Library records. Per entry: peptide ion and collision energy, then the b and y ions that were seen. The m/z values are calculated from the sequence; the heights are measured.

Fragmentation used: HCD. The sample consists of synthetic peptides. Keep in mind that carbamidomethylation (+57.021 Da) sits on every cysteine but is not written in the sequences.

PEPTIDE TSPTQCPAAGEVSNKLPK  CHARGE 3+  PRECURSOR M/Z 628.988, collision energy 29
147.113, 10 = y(1)
189.087, 29 = b(2)
244.166, 34 = y(2)
343.713, 5 = y(6)++
357.250, 7 = y(3)
393.248, 7 = y(7)++
486.280, 10 = y(9)++
521.798, 5 = y(10)++
605.843, 29 = y(12)++
685.858, 29 = y(13)++
686.420, 15 = y(6)
749.888, 29 = y(14)++
785.488, 7 = y(7)
800.412, 34 = y(15)++
821.399, 10 = b(16)++
848.938, 100 = y(16)++
892.454, 2 = y(17)++
914.531, 5 = y(8)
971.552, 15 = y(9)
1042.589, 5 = y(10)
1210.679, 17 = y(12)
1370.710, 5 = y(13)

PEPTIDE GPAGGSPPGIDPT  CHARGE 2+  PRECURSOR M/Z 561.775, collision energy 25
120.066, 6 = y(1)
155.081, 3 = b(2)
217.118, 100 = y(2)
226.119, 3 = b(3)
283.140, 2 = b(4)
332.145, 31 = y(3)
340.162, 2 = b(5)
427.194, 12 = b(6)
502.251, 7 = y(5)
524.246, 3 = b(7)
599.304, 3 = y(6)
621.299, 2 = b(8)
696.356, 19 = y(7)
791.405, 33 = b(10)
897.431, 2 = y(10)
906.432, 68 = b(11)

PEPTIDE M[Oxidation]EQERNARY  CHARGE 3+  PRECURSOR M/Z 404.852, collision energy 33
182.081, 20 = y(1)
340.185, 33 = y(5)++
404.707, 74 = y(6)++
409.219, 27 = y(3)
468.736, 100 = y(7)++
523.262, 44 = y(4)
533.257, 94 = y(8)++

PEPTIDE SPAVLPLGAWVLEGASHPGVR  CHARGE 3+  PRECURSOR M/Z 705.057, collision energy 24
185.092, 5 = b(2)
256.129, 15 = b(3)
355.198, 21 = b(4)
428.262, 5 = y(4)
468.282, 23 = b(5)
511.773, 1 = y(10)++
565.320, 2 = y(5)
652.353, 2 = y(6)
718.376, 4 = y(14)++
780.411, 4 = y(8)
823.444, 100 = y(16)++
879.986, 48 = y(17)++
909.454, 3 = y(9)
929.520, 12 = y(18)++
965.039, 11 = y(19)++
992.556, 1 = b(10)
1022.538, 3 = y(10)
1091.625, 1 = b(11)
1121.606, 2 = y(11)

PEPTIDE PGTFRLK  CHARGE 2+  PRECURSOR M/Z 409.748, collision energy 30
147.113, 5 = y(1)
155.081, 16 = b(2)
256.129, 4 = b(3)
260.197, 2 = y(2)
280.153, 3 = b(5)++
332.711, 2 = y(5)++
336.695, 4 = b(6)++
361.221, 3 = y(6)++
416.298, 3 = y(3)
559.299, 4 = b(5)
563.366, 11 = y(4)
664.414, 27 = y(5)
672.383, 2 = b(6)
721.436, 100 = y(6)

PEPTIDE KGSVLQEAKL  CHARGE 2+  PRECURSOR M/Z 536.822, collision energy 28
132.102, 7 = y(1)
186.124, 5 = b(2)
260.197, 30 = y(2)
307.187, 3 = b(6)++
331.234, 27 = y(3)
371.708, 5 = b(7)++
372.224, 10 = b(4)
407.227, 1 = b(8)++
460.277, 5 = y(4)
471.274, 11 = b(9)++
485.308, 11 = b(5)
588.335, 10 = y(5)
613.367, 10 = b(6)
701.419, 12 = y(6)
742.409, 42 = b(7)
800.488, 3 = y(7)
813.446, 100 = b(8)
887.520, 11 = y(8)
941.541, 11 = b(9)
944.541, 40 = y(9)

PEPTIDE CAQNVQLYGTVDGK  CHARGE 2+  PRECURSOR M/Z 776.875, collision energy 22
204.134, 12 = y(2)
232.075, 20 = b(2)
319.161, 28 = y(3)
360.134, 27 = b(3)
418.230, 13 = y(4)
474.177, 17 = b(4)
519.277, 9 = y(5)
573.245, 64 = b(5)
576.299, 55 = y(6)
661.341, 21 = y(12)++
696.859, 3 = y(13)++
701.304, 17 = b(6)
739.362, 52 = y(7)
814.388, 22 = b(7)
852.446, 37 = y(8)
977.451, 23 = b(8)
980.505, 100 = y(9)
1034.472, 2 = b(9)
1079.573, 32 = y(10)
1135.520, 3 = b(10)
1193.616, 41 = y(11)
1234.589, 3 = b(11)
1321.675, 17 = y(12)
1349.615, 5 = b(12)

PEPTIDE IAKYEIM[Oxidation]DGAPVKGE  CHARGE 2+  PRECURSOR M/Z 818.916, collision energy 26
185.128, 9 = b(2)
313.223, 18 = b(3)
333.177, 64 = y(3)
476.287, 27 = b(4)
529.298, 100 = y(5)
605.329, 27 = b(5)
657.357, 36 = y(7)
716.879, 18 = b(13)++
718.413, 18 = b(6)
726.856, 82 = y(13)++
745.390, 27 = b(14)++
762.374, 36 = y(14)++
772.384, 9 = y(8)
865.449, 9 = b(7)
919.419, 18 = y(9)
980.476, 27 = b(8)
1032.503, 18 = y(10)
1108.534, 64 = b(10)
1161.546, 27 = y(11)
1304.656, 36 = b(12)
1324.609, 36 = y(12)

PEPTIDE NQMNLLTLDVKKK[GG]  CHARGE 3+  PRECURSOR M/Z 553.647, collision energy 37
243.109, 54 = b(2)
261.156, 29 = y(1)
308.711, 20 = y(4)++
366.224, 11 = y(5)++
374.149, 12 = b(3)
389.251, 79 = y(2)
422.766, 20 = y(6)++
473.290, 42 = y(7)++
488.192, 10 = b(4)
517.346, 64 = y(3)
529.832, 31 = y(8)++
586.374, 24 = y(9)++
601.276, 13 = b(5)
616.414, 59 = y(4)
643.396, 16 = y(10)++
708.916, 8 = y(11)++
731.441, 83 = y(5)
844.525, 52 = y(6)
945.573, 100 = y(7)
1058.657, 36 = y(8)
1171.741, 7 = y(9)